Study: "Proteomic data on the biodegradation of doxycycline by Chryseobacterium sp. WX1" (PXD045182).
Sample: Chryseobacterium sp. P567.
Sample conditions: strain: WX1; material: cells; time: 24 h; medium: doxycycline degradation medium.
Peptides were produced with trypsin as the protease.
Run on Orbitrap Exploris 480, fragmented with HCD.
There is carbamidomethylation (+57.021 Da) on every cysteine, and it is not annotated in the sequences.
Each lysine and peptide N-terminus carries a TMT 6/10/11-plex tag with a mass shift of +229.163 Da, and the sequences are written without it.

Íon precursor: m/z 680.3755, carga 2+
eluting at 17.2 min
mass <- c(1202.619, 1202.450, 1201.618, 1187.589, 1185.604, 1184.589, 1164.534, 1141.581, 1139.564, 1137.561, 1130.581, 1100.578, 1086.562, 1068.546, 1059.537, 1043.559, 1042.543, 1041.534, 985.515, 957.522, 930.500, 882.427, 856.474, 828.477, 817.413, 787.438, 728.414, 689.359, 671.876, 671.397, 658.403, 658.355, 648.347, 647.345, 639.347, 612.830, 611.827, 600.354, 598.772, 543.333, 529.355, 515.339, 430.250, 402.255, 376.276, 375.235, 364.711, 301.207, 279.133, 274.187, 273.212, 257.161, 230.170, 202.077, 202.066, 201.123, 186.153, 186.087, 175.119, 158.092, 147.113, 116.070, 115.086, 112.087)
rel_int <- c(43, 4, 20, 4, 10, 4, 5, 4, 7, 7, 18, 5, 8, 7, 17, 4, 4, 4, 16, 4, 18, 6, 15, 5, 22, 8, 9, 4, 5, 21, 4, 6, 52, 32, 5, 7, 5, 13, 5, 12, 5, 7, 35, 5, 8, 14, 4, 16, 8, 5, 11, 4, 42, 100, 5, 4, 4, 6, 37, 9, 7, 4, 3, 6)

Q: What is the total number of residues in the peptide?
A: Residue count: 11.

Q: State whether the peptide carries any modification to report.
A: Nope.

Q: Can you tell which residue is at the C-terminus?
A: Arginine, i.e. R.

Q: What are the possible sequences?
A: AEIGAGQETVR
Confidence: 0.99
Alternatives: none

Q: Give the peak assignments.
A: y1 = 175.119; y2 = 274.187; y3 = 375.235; y6 = 689.359; y8 = 817.413; y9 = 930.500; y10 = 1059.537; b1 = 301.207; b2 = 430.250; b3 = 543.333; b4 = 600.354; b5 = 671.397; b6 = 728.414; b7 = 856.474; b8 = 985.515; b9 = 1086.562; y1-NH3 = 158.092; y2-NH3 = 257.161; y10-H2O = 1041.534; b9-H2O = 1068.546; a1 = 273.212; a2 = 402.255; a3 = 515.339; a7 = 828.477; a8 = 957.522; internal-GAG = 186.087; imm R-NH3 = 112.087; whole tag = 230.170; y10-H2O isotope = 1042.543

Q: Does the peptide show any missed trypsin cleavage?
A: It has none.

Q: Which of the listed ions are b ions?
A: b1, b2, b3, b4, b5, b6, b7, b8 and b9.